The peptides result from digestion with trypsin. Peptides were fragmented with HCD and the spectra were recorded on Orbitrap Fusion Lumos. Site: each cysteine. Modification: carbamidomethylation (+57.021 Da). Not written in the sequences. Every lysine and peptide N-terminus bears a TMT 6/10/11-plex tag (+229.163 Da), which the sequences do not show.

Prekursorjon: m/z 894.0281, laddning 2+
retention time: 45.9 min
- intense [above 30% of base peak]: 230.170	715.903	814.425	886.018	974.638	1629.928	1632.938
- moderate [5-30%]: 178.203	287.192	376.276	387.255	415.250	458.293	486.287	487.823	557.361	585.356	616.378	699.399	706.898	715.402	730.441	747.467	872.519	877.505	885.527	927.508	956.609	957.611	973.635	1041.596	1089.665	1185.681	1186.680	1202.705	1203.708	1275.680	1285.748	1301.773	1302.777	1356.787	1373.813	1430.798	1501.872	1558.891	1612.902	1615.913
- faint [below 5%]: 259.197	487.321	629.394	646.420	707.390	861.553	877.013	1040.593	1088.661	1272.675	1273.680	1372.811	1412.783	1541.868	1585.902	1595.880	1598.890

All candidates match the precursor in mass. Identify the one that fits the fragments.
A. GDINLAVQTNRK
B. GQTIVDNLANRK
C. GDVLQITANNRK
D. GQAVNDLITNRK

The peptide is GQAVNDLITNRK (D). Tally of matched b and y ions: 5 for A, 6 for B, 3 for C and 17 for D.

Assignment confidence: confident
Fragment matches: {"230.17": "intact tag", "259.20": "a1", "287.19": "b1", "376.28": "y1", "387.26": "a2", "415.25": "b2", "458.29": "a3", "486.29": "b3", "487.32": "y6^2+", "557.36": "a4", "585.36": "b4", "629.39": "y3-NH3", "646.42": "y3", "699.40": "b5", "730.44": "y4-NH3", "747.47": "y4", "814.43": "b6", "927.51": "b7", "956.61": "y6-NH3", "973.64": "y6", "1040.59": "b8", "1088.66": "y7", "1185.68": "y8-NH3", "1202.71": "y8", "1301.77": "y9", "1372.81": "y10"}